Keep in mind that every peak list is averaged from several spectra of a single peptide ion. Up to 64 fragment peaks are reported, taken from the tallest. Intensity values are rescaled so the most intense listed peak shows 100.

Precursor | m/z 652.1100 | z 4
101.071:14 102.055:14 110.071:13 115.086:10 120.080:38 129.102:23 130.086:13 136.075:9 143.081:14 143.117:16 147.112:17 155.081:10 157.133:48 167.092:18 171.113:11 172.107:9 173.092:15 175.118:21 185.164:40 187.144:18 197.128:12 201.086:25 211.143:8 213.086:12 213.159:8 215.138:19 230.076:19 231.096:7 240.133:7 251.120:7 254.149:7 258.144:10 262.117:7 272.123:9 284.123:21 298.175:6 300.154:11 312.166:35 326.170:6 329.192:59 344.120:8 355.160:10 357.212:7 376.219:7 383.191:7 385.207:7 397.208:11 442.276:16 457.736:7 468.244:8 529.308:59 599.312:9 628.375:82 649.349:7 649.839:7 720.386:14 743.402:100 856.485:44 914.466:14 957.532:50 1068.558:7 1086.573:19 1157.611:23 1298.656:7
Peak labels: [(175.118, "y1"), (529.308, "y5"), (628.375, "y6"), (743.402, "y7"), (856.485, "y8"), (957.532, "y9"), (1086.573, "y10"), (1157.611, "y11"), (1068.558, "y10-H2O"), (115.086, "internal AA-CO"), (143.081, "internal AA"), (155.081, "internal PG"), (173.092, "internal AE-CO"), (187.144, "internal TI-CO"), (197.128, "internal TI-H2O"), (201.086, "internal AE"), (211.143, "internal LP"), (213.086, "internal ET-H2O"), (215.138, "internal TI"), (231.096, "internal ET"), (272.123, "internal AAE"), (298.175, "internal SLP"), (385.207, "internal LAAE"), (102.055, "imm. E")]
What it could be: {"KAELESAALNAR[Label:13C(6)15N(4)]LAAETIDVSLPGR": 0.90}
Mods: a heavy SILAC label on R12
Chemical formula: C105[13C]6H191N29[15N]4O38
Cleavages seen: 8 of 24
Species: Escherichia coli
Order taken from the database: K1-A14, S21-G24

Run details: The sample under study is from Escherichia coli. Fragmentation used: HCD.